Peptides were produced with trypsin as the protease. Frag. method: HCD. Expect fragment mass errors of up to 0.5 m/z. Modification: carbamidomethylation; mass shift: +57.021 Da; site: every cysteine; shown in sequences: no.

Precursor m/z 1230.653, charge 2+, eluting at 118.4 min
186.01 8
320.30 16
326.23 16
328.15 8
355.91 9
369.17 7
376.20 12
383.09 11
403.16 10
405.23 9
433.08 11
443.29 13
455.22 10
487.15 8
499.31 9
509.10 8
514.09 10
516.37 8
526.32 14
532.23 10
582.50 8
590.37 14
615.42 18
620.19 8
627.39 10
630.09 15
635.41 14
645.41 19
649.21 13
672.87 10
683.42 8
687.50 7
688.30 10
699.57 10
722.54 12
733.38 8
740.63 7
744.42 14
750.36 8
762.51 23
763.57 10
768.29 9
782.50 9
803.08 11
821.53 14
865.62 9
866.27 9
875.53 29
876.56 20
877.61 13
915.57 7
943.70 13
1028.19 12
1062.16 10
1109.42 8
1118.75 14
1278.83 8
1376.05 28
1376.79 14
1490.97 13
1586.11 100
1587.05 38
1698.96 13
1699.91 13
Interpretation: FGDITEVIPLPNLTEVQVNSFK
Estimated confidence: probable
PTMs: none
Calculated mass: 2459.2948 Da
Intensity explained: 44%
Cleavages seen: 6 of 21
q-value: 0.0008
Protein's organism: Deinococcus radiodurans
Measured neutral mass: 2459.291 Da
Stretches of unproven order: F1-D3, I4-V7, P9-L10, P11-E15, Q17-K22
Identified fragments: 320.30 -> b3; 405.23 -> a4; 516.37 -> b5-18; 635.41 -> a6; 645.41 -> b6-18; 722.54 -> y6; 744.42 -> b7-18; 762.51 -> b7; 763.57 -> b7 iso1; 821.53 -> y7; 875.53 -> b8; 876.56 -> b8 iso1; 1376.05 -> y12; 1586.11 -> y14; 1587.05 -> y14 iso1; 1698.96 -> y15; 1699.91 -> y15 iso1